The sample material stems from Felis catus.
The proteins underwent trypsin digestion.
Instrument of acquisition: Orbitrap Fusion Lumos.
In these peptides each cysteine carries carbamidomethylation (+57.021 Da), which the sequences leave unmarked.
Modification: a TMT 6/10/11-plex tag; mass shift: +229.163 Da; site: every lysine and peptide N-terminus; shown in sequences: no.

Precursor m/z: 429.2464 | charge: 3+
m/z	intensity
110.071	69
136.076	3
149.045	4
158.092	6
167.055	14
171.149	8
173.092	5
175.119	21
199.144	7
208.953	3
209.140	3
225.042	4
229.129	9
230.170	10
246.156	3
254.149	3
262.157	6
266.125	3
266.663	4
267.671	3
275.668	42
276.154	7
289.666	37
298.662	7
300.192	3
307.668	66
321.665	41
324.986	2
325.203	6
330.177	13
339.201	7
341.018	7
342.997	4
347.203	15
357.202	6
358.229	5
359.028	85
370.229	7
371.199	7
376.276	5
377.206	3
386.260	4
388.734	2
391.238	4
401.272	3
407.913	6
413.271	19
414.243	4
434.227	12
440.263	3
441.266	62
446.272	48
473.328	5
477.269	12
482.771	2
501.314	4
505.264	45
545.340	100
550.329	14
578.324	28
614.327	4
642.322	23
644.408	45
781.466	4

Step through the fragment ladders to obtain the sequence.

Precursor: m/z 429.2464; charge: 3+; neutral mass: 1284.717 Da.

y series from the C-terminal end, starting value H2O + H+ (19.018):
y1 175.119: +156.101 = R
y2 246.156: +71.037 = A
y3 347.203: +101.047 = T
y4 446.272: +99.069 = V
y5 545.340: +99.068 = V
y6 644.408: +99.068 = V
y7 781.466: +137.058 = H
Spacing between the final y ion and MH+: 504.26 = a gap that fits M(+15.99) + Q, after taking off the terminal +229.16 (order open)

Reading the b ions from the N-terminus, with a proton (1.007) as the start:
b1 377.206: +376.199 = M(+15.99) with the terminal +229.16
b2 434.227: +57.021 = G
b3 505.264: +71.037 = A
b4 642.322: +137.058 = H

The matching sequence is M[Oxidation]GAHVVVTAR, which has a calculated mass of 1284.718 Da.

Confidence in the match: high, 99%
Fragment matches: y5 at 545.340 | imm. H at 110.071 | b3-CH4SO at 441.266 | y4 at 446.272 | b3 at 505.264 | y6 at 644.408 | b4(2+) at 321.665 | b4-CH4SO at 578.324 | b4 at 642.322 | y1 at 175.119 | y3 at 347.203 | y3-NH3 at 330.177 | b2 at 434.227 | a3 at 477.269 | cleaved tag at 230.170 | y2-NH3 at 229.129 | internal VV-CO at 171.149 | b5(2+) at 371.199 | b2-CH4SO at 370.229 | internal VV at 199.144 | y1-NH3 at 158.092 | p-CH4SO(3+) at 407.913 | internal TA at 173.092 | y7(2+) at 391.238 | a4 at 614.327 | y7 at 781.466 | internal GAH at 266.125 | y2 at 246.156 | b1 at 377.206 | internal VVT at 300.192